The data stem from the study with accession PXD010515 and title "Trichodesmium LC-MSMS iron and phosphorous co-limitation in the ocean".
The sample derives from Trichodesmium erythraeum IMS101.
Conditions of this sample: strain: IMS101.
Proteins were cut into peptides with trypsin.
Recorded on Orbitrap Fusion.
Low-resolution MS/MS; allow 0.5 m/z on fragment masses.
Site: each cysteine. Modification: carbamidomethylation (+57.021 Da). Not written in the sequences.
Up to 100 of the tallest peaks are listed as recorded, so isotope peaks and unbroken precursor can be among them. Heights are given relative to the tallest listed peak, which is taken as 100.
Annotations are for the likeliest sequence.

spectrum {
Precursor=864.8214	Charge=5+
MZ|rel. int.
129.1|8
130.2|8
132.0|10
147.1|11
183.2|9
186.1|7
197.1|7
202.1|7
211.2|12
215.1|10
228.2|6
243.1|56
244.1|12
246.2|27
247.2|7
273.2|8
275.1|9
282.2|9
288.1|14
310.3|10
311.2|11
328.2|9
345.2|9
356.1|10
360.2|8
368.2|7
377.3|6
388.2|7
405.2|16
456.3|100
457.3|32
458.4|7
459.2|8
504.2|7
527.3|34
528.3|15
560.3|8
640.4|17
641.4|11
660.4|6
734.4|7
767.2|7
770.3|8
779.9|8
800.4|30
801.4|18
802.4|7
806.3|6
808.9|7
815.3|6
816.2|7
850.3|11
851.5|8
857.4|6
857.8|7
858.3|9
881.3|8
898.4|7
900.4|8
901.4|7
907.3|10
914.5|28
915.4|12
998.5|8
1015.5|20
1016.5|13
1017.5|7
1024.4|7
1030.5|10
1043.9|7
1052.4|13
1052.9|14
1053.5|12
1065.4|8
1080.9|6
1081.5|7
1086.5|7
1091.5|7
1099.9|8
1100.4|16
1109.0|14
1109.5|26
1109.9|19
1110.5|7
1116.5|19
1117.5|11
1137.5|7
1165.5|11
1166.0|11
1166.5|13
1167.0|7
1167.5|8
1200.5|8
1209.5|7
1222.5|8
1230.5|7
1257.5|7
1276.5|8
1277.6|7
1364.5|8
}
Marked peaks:
- y1, 147.1
- y2, 246.2
- y4, 456.3
- y5, 527.3
- y6, 640.4
- y7, 800.4
- y8, 914.5
- y10, 1116.5
- y11, 1276.5
- b3, 243.1
- b4, 356.1
- b20++, 1091.5
- b23+++, 858.3
- y1-H2O, 129.1
- y2-H2O, 228.2
- b10-H2O, 898.4
- a3, 215.1
- b11-NH3 or y9-NH3, 998.5
- y9 or b11, 1015.5
- y4 isotope, 457.3
- y5 isotope, 528.3
- y7 isotope, 801.4
- y8 isotope, 915.4
- y10 isotope, 1117.5
Sequence: GGQIGTFVVGVNHQDYKHEDYNIISNASCTTNCLAPIVK
Est. probability: 90%
Modified residues: only the fixed ones; Molecular formula: C187H291N53O61S2; Calculated monoisotopic mass: 4319.0739 Da; Precursor mass error: -0.8 ppm; Explained intensity: 42%; Taxon: Trichodesmium erythraeum